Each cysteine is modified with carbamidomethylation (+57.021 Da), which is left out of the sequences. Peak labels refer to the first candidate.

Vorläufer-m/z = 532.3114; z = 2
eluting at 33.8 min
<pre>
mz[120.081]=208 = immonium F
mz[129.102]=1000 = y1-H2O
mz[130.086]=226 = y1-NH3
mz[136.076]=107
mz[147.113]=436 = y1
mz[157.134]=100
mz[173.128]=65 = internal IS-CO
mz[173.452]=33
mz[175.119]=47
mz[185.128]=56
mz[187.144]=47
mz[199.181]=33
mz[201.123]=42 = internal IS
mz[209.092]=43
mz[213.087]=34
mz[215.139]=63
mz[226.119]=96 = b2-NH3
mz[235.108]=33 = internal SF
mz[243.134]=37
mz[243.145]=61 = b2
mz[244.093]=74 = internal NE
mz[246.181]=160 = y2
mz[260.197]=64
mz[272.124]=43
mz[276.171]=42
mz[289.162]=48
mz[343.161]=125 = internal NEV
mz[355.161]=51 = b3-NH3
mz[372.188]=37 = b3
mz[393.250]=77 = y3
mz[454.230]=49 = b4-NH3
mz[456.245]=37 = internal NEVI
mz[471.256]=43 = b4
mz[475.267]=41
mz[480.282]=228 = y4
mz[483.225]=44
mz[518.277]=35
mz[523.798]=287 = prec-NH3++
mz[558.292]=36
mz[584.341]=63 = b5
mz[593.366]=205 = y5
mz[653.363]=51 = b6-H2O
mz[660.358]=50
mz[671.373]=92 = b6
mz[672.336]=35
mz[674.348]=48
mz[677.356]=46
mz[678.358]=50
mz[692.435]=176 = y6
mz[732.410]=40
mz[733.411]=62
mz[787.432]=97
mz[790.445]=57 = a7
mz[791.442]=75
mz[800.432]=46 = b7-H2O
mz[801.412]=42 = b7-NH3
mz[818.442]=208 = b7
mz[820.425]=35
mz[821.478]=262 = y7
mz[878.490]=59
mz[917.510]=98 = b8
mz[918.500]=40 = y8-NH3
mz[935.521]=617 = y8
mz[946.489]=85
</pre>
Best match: KNEVISFVK (prob. 0.99)
Elemental formula: C49H82N12O14; Error: +0.8 ppm; Share of listed intensity explained: 76%; Backbone bonds with an ion: 8 of 8; Observed mass: 1062.608 Da

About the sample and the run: The study covers Sulfurospirillum multivorans and Sulfurospirillum cavolei NBRC 109482. Proteomics of Sulfurospirillum multivorans and Sulfurospirillum cavolei to study fermentative hydrogen production. Cells were grown on pyruvate alone (fermentation) or pyruvate with fumarate as electron acceptor (respiration), and their proteomes were compared to identify the hydrogenase and enzymes involved in fermentation. Sample conditions: material: cells; extract: crude extract, short SDS gel cleanup. Digest: trypsin. How were the spectra acquired? On Orbitrap Fusion, using HCD.